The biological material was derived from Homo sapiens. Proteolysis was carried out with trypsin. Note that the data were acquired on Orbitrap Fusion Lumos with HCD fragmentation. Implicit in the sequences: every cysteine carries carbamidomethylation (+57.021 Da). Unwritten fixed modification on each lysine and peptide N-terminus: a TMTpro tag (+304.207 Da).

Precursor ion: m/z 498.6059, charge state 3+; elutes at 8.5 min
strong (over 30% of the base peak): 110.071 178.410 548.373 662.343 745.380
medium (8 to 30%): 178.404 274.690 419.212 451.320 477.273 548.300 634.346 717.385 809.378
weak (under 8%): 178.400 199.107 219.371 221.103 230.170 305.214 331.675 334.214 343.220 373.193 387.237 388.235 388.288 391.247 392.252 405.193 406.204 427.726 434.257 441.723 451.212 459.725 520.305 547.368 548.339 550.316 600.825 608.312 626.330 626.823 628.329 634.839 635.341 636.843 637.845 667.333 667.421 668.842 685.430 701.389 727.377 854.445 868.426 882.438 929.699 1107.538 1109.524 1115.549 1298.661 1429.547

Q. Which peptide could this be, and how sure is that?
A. ENNM[Oxidation]HPK
How sure: 99%

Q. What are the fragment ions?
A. 110.071 = Imm-H, 274.690 = y2++, 305.214 = whole tag, 343.220 = y3++, 434.257 = b1, 451.320 = y1, 477.273 = precursor-CH4SO+++, 520.305 = a2, 548.300 = b2, 548.373 = y2, 634.346 = a3, 662.343 = b3, 667.421 = y3-H2O, 685.430 = y3, 745.380 = b4-CH4SO, 809.378 = b4, 882.438 = b5-CH4SO

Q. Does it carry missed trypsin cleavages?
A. Missed sites: 0.

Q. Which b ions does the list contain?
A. b1, b2, b3 and b4.